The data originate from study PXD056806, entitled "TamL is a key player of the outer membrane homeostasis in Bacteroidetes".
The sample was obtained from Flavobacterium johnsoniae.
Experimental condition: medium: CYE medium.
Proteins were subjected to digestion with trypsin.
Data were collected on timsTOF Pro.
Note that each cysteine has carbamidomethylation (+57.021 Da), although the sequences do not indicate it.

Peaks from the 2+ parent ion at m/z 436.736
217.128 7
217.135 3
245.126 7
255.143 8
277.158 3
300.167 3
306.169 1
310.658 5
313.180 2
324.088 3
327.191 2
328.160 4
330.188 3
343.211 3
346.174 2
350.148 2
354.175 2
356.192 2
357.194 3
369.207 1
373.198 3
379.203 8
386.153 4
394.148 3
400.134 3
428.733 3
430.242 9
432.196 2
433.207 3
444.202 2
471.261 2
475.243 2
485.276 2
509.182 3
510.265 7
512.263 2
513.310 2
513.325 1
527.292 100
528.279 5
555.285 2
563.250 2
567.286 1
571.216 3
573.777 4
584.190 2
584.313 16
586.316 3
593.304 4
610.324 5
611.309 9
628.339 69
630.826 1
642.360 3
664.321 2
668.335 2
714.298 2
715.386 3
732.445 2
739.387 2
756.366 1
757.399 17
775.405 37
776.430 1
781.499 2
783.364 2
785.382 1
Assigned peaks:
527.292  y(5)
628.339  y(6)
775.405  y(7)
757.399  y(7)-H2O
430.242  y(4)
611.309  y(6)-NH3
255.143  y(2)-NH3
379.203  y(7)-H2O 2+
245.126  b(2)
510.265  y(5)-NH3
610.324  y(6)-H2O
328.160  b(3)-H2O
217.135  a(2)
433.207  FTPS internal
343.211  y(3)
346.174  b(3)
Peptide candidates: {"PFTPSAPR": "confident, 99%"}
Modified residues: none
Share of listed intensity explained: 67%
Bonds covered: 5 of 7
Protein match: RagB/SusD domain protein (Fjoh_3126, A5FF76)
Location: 308-315
Organism: Flavobacterium johnsoniae
Precursor neutral mass: 871.457 Da
Specificity: one end was not made by the enzyme
Residues whose order the peaks leave open: A6-R8